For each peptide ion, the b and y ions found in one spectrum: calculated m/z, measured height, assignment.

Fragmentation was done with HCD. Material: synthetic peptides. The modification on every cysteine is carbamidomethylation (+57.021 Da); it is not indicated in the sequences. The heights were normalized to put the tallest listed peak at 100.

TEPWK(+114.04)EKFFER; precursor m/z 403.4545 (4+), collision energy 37
175.119[85] y1
226.119[8] y3^2+
231.098[34] b2
304.162[26] y2
363.700[8] y5^2+
428.222[5] y6^2+
451.230[82] y3
549.291[18] y7^2+
598.298[100] y4
642.330[12] y8^2+
726.393[47] y5
855.436[78] y6
1097.574[8] y7

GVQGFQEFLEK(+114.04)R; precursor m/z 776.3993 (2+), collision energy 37
157.097[22] b2
175.119[42] y1
285.156[15] b3
342.177[17] b4
417.257[63] y2
468.251[4] y6^2+
489.246[7] b5
546.299[38] y3
659.383[50] y4
689.344[23] b11^2+
806.452[91] y5
935.495[86] y6
1063.553[80] y7
1210.621[38] y8
1267.643[100] y9
1395.702[11] y10

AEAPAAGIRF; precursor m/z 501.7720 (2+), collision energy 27
201.087[42] b2
272.124[13] b3
322.187[2] y2
366.214[100] y7^2+
401.732[27] y8^2+
440.214[1] b5
492.293[10] y4
511.251[1] b6
563.330[12] y5
634.367[13] y6
731.420[40] y7
802.457[14] y8

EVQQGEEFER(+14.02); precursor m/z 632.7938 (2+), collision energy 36
189.135[39] y1
229.118[6] b2
318.177[13] y2
357.177[5] b3
465.246[34] y3
594.288[36] y4
723.331[15] y5
780.352[100] y6
908.411[44] y7
1036.469[21] y8

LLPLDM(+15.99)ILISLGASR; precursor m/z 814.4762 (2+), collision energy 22
227.175[2] b2
390.210[2] y4
590.326[6] y6
699.375[2] b6
701.392[100] y13^2+
703.410[3] y7
757.934[2] y14^2+
812.459[2] b7
816.494[4] y8
925.543[2] b8
929.578[1] y9
1038.627[2] b9
1076.613[2] y10
1191.640[3] y11
1401.777[5] y13

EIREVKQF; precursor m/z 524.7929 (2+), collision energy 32
166.086[17] y1
294.145[12] y2
378.224[5] b6^2+
399.235[7] b3
442.253[51] b7^2+
460.272[9] y7^2+
528.278[15] b4
627.346[31] b5
755.441[100] b6

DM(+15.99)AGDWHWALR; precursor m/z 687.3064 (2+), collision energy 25
175.119[57] y1
263.070[71] b2
288.203[35] y2
334.107[20] b3
359.240[58] y3
506.155[36] b5
520.757[33] y8^2+
545.319[61] y4
556.275[64] y9^2+
629.793[100] y10^2+
682.378[50] y5
829.293[25] b7
868.458[60] y6
983.485[29] y7
1015.373[29] b8
1040.506[52] y8
1111.543[69] y9
1199.494[29] b10

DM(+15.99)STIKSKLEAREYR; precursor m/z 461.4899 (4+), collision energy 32
175.119[9] y1
263.070[13] b2
312.835[2] y7^3+
338.182[22] y2
347.685[65] y5^2+
350.102[2] b3
355.533[1] y8^3+
384.544[8] y9^3+
412.206[14] y6^2+
427.242[15] y10^3+
454.231[1] b8^2+
464.937[18] y11^3+
467.225[2] y3
468.749[52] y7^2+
498.619[20] y12^3+
527.630[90] y13^3+
532.796[24] y8^2+
576.312[100] y9^2+
623.326[2] y4
640.359[68] y10^2+
694.363[2] y5
696.902[23] y11^2+
747.425[3] y12^2+